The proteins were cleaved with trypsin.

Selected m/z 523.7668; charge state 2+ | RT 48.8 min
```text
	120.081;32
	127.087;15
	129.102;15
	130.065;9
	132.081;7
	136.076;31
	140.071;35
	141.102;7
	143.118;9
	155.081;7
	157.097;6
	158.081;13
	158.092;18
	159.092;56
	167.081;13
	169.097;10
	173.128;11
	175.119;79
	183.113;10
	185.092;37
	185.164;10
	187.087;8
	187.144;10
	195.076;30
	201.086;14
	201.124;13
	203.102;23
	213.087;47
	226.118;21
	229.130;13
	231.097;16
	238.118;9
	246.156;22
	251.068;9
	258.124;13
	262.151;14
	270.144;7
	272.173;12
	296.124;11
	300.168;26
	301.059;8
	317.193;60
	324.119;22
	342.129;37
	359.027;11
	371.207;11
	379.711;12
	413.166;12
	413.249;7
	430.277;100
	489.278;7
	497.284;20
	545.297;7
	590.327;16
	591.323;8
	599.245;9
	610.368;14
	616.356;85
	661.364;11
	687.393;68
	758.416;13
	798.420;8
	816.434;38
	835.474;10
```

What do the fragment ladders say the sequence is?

Given a precursor m/z of 523.7668 and a charge of 2+, the neutral mass equals 1045.519 Da.

y series, read from the C-terminus, beginning at water plus a proton (19.018):
y1 175.119: +156.101 = R
y2 246.156: +71.037 = A
y3 317.193: +71.037 = A
y4 430.277: +113.084 = L/I
y5 616.356: +186.079 = W
y6 687.393: +71.037 = A
y7 816.434: +129.041 = E
Whole peptide (MH+) minus the last y ion: 230.09 = tentatively E + T, or M + V, order unknown

So far the sequence reads [gap 230.09]EAWLAAR, with masses in place of the unread parts. L = Leu or Ile.

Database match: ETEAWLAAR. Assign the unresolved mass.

230.09: ET, 230.090 by calculation
Calculated mass 1045.519 Da; observed 1045.519 Da.

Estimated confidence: secure
Ion assignments: y1 (175.119) | y2 (246.156) | y3 (317.193) | y4 (430.277) | y5 (616.356) | y6 (687.393) | y7 (816.434) | b2 (231.097) | y1-NH3 (158.092) | y2-NH3 (229.130) | y3-NH3 (300.168) | y4-NH3 (413.249) | y7-H2O (798.420) | b2-H2O (213.087) | b3-H2O (342.129) | b4-H2O (413.166) | b5-H2O (599.245) | a2 (203.102) | int EA (201.086) | int AW (258.124) | int AWL (371.207) | immonium W (159.092)